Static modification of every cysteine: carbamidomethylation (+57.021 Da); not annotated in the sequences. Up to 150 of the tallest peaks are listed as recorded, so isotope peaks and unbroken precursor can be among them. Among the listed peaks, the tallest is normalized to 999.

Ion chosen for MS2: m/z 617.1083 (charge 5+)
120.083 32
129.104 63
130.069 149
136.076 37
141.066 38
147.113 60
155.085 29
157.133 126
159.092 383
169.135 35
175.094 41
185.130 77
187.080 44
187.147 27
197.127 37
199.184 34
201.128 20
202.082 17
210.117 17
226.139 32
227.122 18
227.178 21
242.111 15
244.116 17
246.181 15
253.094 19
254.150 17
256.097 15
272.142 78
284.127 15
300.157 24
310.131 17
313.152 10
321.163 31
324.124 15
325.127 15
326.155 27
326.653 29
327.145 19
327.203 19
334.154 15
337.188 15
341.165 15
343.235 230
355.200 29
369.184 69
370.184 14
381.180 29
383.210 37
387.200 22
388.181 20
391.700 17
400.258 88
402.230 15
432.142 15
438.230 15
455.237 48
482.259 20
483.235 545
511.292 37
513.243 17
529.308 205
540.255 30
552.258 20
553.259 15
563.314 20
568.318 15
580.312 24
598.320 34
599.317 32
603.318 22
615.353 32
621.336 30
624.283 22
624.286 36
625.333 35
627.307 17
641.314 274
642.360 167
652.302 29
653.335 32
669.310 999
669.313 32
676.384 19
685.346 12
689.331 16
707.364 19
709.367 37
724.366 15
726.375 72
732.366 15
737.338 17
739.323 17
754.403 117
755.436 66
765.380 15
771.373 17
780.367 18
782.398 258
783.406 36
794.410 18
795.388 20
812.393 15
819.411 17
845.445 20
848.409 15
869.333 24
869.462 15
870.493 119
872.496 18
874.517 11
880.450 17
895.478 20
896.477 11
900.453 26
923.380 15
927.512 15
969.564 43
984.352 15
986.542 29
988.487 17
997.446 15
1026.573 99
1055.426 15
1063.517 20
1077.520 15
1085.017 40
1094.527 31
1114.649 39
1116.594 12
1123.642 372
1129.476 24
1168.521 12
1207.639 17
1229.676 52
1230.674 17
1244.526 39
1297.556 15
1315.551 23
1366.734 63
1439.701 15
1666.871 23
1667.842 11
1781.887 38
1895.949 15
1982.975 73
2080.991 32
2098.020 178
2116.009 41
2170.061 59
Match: RDPNWILADSNDQTAHDKNTLFWPVK - 0.90
Molecular formula: C138H205N39O42
Theoretical neutral mass: 3080.5104 Da
Explained intensity: 59%
Cleavages seen: 12 of 25
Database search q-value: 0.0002
Measured neutral mass: 3080.505 Da
Order not shown by the fragments: R1-P3, D9-N11, D12-L21
Peak labels:
* 147.113 = y1 +K
* 246.181 = y2 +V
* 343.235 = y3 +P
* 529.308 = y4 +W
* 676.384 = y5 +F
* 900.453 = y15++
* 2116.009 = y18 +DSN
* 369.184 = b3 +RDP
* 483.235 = b4 +N
* 669.310 = b5 +W
* 782.398 = b6 +I
* 391.700 = b6++
* 895.478 = b7 +L
* 129.104 = y1-H2O
* 872.496 = y7-H2O
* 986.542 = y8-H2O
* 1114.649 = y9-H2O
* 1229.676 = y10-H2O
* 1366.734 = y11-H2O
* 1666.871 = y14-H2O
* 1667.842 = y14-NH3
* 1781.887 = y15-H2O
* 1895.949 = y16-H2O
* 1982.975 = y17-H2O
* 2098.020 = y18-H2O
* 2170.061 = y19-NH3
* 1085.017 = y19-H2O++
* 326.155 = b5-H2O++
* 765.380 = b6-NH3
* 1063.517 = b9-H2O
* 455.237 = a4
* 641.314 = a5
* 754.403 = a6
* 157.133 = int(LA-CO)
* 169.135 = int(PV-CO)
* 185.130 = int(LA)
* 197.127 = int(PV)
* 202.082 = int(SN)
* 227.178 = int(IL)
* 253.094 = int(HD)
* 300.157 = int(LAD)
* 334.154 = int(FW)
* 383.210 = int(WPV)
* 120.083 = immonium F
* 159.092 = immonium W
* 370.184 = b3 M+1
* 783.406 = b6 M+1
* 896.477 = b7 M+1
* 1230.674 = y10-H2O M+1

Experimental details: organism=Cucumis melo var. momordica. The study characterises the proteome of extracellular vesicles isolated from melon phloem sap and asks how it changes in response to aphid infestation. Vesicle samples from aphid-infested and non-infested plants were analysed; each run holds two pooled samples, with two runs per condition. Sample conditions: material: phloem sap extracellular vesicles. The peptides come from proteins digested with trypsin. Instrument of acquisition: TripleTOF 5600.